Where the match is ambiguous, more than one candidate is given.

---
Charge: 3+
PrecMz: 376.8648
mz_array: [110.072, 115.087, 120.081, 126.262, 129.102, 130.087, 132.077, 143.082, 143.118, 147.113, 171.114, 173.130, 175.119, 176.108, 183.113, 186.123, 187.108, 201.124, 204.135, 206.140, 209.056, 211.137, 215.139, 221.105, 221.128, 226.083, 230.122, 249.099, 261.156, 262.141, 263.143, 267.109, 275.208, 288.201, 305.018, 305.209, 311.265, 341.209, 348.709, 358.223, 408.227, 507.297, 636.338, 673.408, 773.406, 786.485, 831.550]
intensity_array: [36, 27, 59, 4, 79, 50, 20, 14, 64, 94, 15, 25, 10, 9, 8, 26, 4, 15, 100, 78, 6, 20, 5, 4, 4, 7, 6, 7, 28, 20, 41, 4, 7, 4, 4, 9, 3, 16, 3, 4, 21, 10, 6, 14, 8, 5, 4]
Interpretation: INQHEVFGGK 99%
Theoretical neutral mass: 1127.5724 Da
Mass error: +0.2 ppm
Matched intensity: 53%
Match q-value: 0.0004
From protein: Uncharacterized oxidoreductase YuxG (yuxG, P40747)
Protein positions: 223-232
Order not shown by the fragments: I1-Q3
Fragment matches: 147.113 (y1); 204.135 (y2); 261.156 (y3); 408.227 (y4); 507.297 (y5); 636.338 (y6); 773.406 (y7); 129.102 (y1-18); 130.087 (y1-17); 186.123 (y2-18); 187.108 (y2-17); 249.099 (int. HE-18); 267.109 (int. HE); 110.072 (H immonium); 120.081 (F immonium)

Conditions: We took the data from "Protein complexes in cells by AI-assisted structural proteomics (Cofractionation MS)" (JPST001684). The sample was prepared from Bacillus subtilis subsp. subtilis str. 168. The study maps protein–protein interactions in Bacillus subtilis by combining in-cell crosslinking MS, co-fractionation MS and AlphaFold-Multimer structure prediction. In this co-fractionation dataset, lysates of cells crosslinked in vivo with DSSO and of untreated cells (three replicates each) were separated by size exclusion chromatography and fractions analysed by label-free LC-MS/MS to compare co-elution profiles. Recorded for this sample: strain: 168. Proteolysis was carried out with trypsin. Run on Q Exactive.